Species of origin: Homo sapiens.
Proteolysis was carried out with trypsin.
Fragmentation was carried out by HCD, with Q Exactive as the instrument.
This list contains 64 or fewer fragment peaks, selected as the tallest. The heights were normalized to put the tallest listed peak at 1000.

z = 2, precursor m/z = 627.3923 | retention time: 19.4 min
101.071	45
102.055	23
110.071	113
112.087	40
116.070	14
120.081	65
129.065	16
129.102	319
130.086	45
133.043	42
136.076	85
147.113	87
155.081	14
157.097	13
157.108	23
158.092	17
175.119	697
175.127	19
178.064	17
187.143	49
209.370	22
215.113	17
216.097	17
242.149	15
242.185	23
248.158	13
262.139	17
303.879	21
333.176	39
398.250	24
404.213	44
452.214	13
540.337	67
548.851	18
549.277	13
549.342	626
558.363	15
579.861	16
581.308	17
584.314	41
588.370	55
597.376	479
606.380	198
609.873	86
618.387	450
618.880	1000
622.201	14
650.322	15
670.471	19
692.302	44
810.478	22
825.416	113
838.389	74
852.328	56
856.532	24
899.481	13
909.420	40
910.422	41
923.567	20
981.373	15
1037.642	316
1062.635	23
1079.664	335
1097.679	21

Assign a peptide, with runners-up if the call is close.
LQRGEILLRR, probability 95%

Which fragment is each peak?
101.07 [imm(Q)]; 102.06 [imm(E)]; 112.09 [imm(R-17)]; 157.11 [y1-18]; 158.09 [y1-17]; 175.12 [y1]; 242.15 [b2]; 398.25 [b3]; 540.34 [b9^2]; 584.31 [b5]; 618.39 [p-18^2]; 618.88 [p-17^2]; 670.47 [y5]; 810.48 [b7]; 856.53 [y7]; 923.57 [b8]; 1062.64 [b9-17]; 1079.66 [b9]

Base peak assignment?
m/z 618.880 is due to p-17^2, that is, the whole peptide after loss of ammonia.

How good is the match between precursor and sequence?
With a calculated m/z of 627.3937, the error comes to -2.2 ppm.